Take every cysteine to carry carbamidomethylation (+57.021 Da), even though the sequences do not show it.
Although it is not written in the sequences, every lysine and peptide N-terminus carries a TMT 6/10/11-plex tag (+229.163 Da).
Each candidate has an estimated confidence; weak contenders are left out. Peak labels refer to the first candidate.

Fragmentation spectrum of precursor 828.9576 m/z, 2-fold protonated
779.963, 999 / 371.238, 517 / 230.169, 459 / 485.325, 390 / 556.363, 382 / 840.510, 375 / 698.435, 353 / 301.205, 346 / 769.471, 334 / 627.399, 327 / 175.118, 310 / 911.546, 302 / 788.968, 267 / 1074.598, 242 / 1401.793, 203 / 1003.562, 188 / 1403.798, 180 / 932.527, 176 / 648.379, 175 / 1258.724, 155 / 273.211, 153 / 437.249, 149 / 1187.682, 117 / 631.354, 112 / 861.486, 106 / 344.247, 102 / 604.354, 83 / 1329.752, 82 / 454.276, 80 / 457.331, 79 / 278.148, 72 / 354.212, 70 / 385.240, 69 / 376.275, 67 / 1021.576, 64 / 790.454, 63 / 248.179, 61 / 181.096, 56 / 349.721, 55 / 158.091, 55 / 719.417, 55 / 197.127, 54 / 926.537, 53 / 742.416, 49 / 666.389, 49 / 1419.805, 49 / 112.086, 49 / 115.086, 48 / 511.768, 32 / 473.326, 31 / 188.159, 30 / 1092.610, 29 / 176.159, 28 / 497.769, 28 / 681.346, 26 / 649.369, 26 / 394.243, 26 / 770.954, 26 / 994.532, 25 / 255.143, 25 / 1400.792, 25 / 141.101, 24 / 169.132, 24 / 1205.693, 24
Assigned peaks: {"175.12": "y1+ +R", "371.24": "y3+ +PV", "301.21": "b1+ +A", "485.33": "b3+ +AL", "556.36": "b4+ +A", "627.40": "b5+ +A", "698.44": "b6+ +A", "769.47": "b7+ +A", "840.51": "b8+ +A", "911.55": "b9+ +A", "158.09": "y1-NH3+", "354.21": "y3-NH3+", "454.28": "y4-H3PO4+", "648.38": "y6-H3PO4+", "719.42": "y7-H3PO4+", "790.45": "y8-H3PO4+", "861.49": "y9-H3PO4+", "932.53": "y10-H3PO4+", "1003.56": "y11-H3PO4+", "1074.60": "y12-H3PO4+", "1187.68": "y13-H3PO4+", "1258.72": "y14-H3PO4+", "273.21": "a1+", "344.25": "a2+", "457.33": "a3+", "779.96": "precursor-H3PO4++", "169.13": "internal-PV-CO", "197.13": "internal-PV", "112.09": "R-NH3 immonium", "230.17": "cleaved tag"}
Call: AALAAAAAAPPT(+79.97)PVR
Confidence: very high, 99%
Could also be: none
PTMs: phosphorylation on T12
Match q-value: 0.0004
Protein match: Uncharacterized protein (CHLRE_13g562250v5, A0A2K3CZ11)
Species: Chlamydomonas reinhardtii
Order not fixed by the main ion series: A2-L3, P10-T12, P13-V14

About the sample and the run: The sample was taken from Chlamydomonas reinhardtii. Recorded for this sample: method: TMT 6-plex, Q Exactive Plus. Protease used: trypsin. MS2 fragmentation method: HCD.